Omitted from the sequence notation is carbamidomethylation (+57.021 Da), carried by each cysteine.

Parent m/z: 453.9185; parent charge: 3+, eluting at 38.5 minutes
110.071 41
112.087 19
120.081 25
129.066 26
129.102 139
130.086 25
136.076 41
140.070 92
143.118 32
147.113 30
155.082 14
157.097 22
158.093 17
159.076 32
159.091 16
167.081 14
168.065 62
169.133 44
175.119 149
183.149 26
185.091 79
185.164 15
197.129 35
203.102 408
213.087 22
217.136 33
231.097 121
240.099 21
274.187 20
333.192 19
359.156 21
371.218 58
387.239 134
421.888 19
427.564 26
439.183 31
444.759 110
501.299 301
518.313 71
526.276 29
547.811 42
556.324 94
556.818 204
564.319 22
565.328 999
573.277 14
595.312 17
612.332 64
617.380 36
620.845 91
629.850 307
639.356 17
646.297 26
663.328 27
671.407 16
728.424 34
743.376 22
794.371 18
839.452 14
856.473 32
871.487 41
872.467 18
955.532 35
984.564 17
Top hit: TEQLDRVMLVR
Certainty: 99%
Explained intensity: 66%
Species: Mus musculus
Peptide ends: one end was not made by the enzyme
Residues whose order the peaks leave open: D5-R6, M8-L9
Peak labels: [(175.119, "y1 +R"), (274.187, "y2 +V"), (518.313, "y4 +ML"), (617.380, "y5 +V"), (444.759, "y7++ +DR"), (501.299, "y8++ +L"), (565.328, "y9++ +Q"), (629.850, "y10++ +E"), (231.097, "b2 +TE"), (359.156, "b3 +Q"), (158.093, "y1-NH3"), (871.487, "y7-NH3"), (984.564, "y8-NH3"), (556.324, "y9-H2O++"), (556.818, "y9-NH3++"), (620.845, "y10-H2O++"), (213.087, "b2-H2O"), (203.102, "a2"), (112.087, "imm. R-NH3")]

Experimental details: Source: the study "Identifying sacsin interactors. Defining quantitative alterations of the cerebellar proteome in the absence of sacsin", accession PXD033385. The study covers Homo sapiens and Mus musculus. Experimental condition: strain: C57BL/6; material: cerebellum; genotype: Sacs knockout; extract: whole tissue lysate (8 M urea); method: Orbitrap Exploris 480. The proteins were cleaved with trypsin. The fragmentation method was HCD.